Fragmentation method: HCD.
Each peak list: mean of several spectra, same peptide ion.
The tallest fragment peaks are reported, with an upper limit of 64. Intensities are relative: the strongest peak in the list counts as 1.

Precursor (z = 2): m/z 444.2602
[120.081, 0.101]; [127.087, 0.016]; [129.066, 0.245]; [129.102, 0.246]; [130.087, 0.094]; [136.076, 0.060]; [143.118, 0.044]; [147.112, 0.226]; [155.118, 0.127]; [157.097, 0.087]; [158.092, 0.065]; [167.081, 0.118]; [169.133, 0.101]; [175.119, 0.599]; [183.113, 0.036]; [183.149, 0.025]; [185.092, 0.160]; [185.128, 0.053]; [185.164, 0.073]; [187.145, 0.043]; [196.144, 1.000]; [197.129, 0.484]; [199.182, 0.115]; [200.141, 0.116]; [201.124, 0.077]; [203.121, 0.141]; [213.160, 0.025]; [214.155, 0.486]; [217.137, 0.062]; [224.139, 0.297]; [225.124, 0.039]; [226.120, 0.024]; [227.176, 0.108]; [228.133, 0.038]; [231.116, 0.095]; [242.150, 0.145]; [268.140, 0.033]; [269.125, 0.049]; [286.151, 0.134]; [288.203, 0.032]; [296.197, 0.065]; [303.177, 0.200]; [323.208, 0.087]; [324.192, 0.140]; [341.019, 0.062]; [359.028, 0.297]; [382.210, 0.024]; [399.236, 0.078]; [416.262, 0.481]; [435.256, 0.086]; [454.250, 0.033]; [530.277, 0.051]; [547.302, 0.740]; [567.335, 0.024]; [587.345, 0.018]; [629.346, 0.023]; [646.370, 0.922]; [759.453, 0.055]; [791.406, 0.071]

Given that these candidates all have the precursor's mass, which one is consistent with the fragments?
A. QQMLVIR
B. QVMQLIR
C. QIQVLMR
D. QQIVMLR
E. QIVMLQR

E
A count of matched b and y ions gives 3 for A, 4 for B, 4 for C, 3 for D and 7 for E.

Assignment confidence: high
Annotation: y_1-NH3 (158.092), y_1 (175.119), int. IV-CO (185.164), int. VM-CO (203.121), int. IV (213.160), a_2 (214.155), b_2-H2O (224.139), b_2-NH3 (225.124), int. VM (231.116), b_2 (242.150), y_2-NH3 (286.151), y_2 (303.177), b_3-H2O (323.208), b_3-NH3 (324.192), y_3-NH3 (399.236), y_3 (416.262), p-H2O++ (435.256), b_4-H2O (454.250), y_4-NH3 (530.277), y_4 (547.302), b_5-H2O (567.335), y_5-NH3 (629.346), y_5 (646.370), y_6 (759.453)